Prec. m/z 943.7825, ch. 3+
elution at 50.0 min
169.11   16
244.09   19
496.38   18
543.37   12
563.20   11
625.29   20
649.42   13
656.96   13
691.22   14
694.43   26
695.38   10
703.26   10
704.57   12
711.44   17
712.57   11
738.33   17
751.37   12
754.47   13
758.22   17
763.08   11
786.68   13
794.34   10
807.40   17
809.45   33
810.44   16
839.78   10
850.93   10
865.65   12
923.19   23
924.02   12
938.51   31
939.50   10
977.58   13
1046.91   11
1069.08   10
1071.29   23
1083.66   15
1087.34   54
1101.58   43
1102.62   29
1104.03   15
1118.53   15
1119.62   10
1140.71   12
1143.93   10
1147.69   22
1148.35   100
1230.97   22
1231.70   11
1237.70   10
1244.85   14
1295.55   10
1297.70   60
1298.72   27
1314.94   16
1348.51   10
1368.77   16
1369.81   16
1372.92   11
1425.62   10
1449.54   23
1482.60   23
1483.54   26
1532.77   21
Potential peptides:
#1 AISATHIGPYETM[+31.9898]QPVYEAIESYAR - 0.40
Fragment annotation:
1297.70	y11
1101.58	y9
809.45	y7
938.51	y8
1102.62	y9 13C
1298.72	y11 13C
694.43	b7
1532.77	b14
625.29	y5
496.38	y4
738.33	y6
810.44	y7 13C
649.42	y11++
751.37	b8
1140.71	b11
704.57	y12-H2O++
939.50	y8 13C
695.38	b7 13C
1425.62	y12

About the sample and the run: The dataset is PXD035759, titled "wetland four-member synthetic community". Recorded for this sample: organism: Ruminiclostridium cellulolyticum + Desulfovibrio vulgaris + Methanospirillum hungatei + Methanosaeta concilii; strain: H10 + Hildenborough + JF-1 + GP6; material: cells (quad-culture cell pellet); medium: modified VM medium with 10 g/L cellulose. Digest: trypsin. Fragmentation: HCD; instrument: LTQ Orbitrap Elite. Low-resolution MS/MS; allow 0.5 m/z on fragment masses.